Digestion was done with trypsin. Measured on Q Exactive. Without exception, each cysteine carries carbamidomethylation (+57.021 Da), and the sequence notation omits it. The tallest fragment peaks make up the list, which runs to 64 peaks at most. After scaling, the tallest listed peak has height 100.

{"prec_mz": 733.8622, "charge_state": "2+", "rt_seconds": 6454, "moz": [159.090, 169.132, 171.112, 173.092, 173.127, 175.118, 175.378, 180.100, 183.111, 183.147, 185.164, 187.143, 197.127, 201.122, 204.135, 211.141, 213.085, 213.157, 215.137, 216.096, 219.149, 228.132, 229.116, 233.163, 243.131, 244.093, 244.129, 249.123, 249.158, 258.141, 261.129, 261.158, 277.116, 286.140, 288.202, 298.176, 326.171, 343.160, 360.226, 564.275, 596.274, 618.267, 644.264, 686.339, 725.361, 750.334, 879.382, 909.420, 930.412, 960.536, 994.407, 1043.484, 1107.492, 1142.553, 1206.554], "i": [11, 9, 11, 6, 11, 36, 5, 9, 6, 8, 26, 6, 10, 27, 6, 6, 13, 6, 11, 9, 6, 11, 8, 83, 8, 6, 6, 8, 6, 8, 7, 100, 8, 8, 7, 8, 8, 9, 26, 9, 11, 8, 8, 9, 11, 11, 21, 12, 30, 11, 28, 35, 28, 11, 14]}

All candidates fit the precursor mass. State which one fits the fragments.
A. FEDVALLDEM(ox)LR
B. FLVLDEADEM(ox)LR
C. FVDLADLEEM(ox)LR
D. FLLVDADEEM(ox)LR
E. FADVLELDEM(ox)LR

Choice B, FLVLDEADEM(ox)LR. In terms of matched b and y ions, the counts are 4 for A, 10 for B, 3 for C, 7 for D and 3 for E.

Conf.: 99%
Fragment assignments: {"y1": 175.12, "internal LV-CO": 185.16, "internal LD-CO": 201.12, "internal LV": 213.16, "internal LD": 229.12, "a2": 233.16, "b2": 261.16, "y2": 288.20, "b3": 360.23, "y4": 564.28, "y6-CH4SO": 686.34, "y6": 750.33, "y7": 879.38, "y8-CH4SO": 930.41, "y8": 994.41, "y9": 1107.49, "y10-CH4SO": 1142.55, "y10": 1206.55}